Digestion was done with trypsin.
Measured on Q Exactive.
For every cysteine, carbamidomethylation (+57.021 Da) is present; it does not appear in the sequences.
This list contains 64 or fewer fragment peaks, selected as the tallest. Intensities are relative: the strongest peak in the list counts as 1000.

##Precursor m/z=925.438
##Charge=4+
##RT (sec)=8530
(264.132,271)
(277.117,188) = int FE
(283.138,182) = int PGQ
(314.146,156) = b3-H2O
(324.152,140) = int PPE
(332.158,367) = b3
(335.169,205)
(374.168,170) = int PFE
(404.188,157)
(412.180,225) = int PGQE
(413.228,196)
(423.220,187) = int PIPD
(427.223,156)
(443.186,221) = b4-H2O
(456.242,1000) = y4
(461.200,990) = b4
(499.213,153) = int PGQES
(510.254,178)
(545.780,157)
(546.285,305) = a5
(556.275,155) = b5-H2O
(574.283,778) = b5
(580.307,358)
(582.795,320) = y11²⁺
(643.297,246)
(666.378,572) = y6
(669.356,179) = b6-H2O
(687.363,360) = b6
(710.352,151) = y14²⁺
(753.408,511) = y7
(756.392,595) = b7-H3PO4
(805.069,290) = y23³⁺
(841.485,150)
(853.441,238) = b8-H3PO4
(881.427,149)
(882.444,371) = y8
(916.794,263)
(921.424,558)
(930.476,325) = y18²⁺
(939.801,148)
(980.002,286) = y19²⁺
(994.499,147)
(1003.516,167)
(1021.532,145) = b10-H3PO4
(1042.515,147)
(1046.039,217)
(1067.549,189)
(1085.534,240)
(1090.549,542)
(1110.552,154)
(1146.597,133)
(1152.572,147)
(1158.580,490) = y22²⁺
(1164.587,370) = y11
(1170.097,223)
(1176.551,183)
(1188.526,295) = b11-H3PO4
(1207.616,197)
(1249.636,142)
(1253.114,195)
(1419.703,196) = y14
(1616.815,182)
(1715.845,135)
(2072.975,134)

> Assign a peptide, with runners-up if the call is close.
#1 SPFEIIS[Phospho]PPAS[Phospho]PPEMVGQRVPSAPGQESPIPDPK (secure)

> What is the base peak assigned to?
The ion y4 accounts for m/z 456.242: the last 4 residues (PDPK), charge 1+.